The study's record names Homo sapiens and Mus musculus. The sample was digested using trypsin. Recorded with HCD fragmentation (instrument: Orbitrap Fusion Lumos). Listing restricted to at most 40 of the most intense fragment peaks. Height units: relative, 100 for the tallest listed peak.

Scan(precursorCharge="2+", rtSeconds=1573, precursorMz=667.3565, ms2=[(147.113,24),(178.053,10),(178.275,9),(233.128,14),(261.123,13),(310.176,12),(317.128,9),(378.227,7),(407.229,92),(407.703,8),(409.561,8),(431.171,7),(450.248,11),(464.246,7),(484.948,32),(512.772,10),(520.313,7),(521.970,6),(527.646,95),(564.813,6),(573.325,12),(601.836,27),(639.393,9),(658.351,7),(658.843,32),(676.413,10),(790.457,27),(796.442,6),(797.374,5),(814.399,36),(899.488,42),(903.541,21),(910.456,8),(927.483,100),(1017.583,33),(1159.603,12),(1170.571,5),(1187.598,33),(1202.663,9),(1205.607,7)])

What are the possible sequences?
MGQNLNRIPYK
Chance of being right: 99%

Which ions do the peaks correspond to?
mz,ion
147.11,y(1)
310.18,y(2)
407.23,y(3)
520.31,y(4)
676.41,y(5)
790.46,y(6)
903.54,y(7)
1017.58,y(8)
573.33,y(9)(2+)
1202.66,y(10)
601.84,y(10)(2+)
317.13,b(3)
431.17,b(4)
814.40,b(7)
407.70,b(7)(2+)
927.48,b(8)
464.25,b(8)(2+)
512.77,b(9)(2+)
1187.60,b(10)
564.81,y(9)-NH3(2+)
797.37,b(7)-NH3
910.46,b(8)-NH3
1170.57,b(10)-NH3
899.49,a(8)
1159.60,a(10)
658.35,p-H2O(2+)
658.84,p-NH3(2+)
233.13,internal PY-CO
261.12,internal PY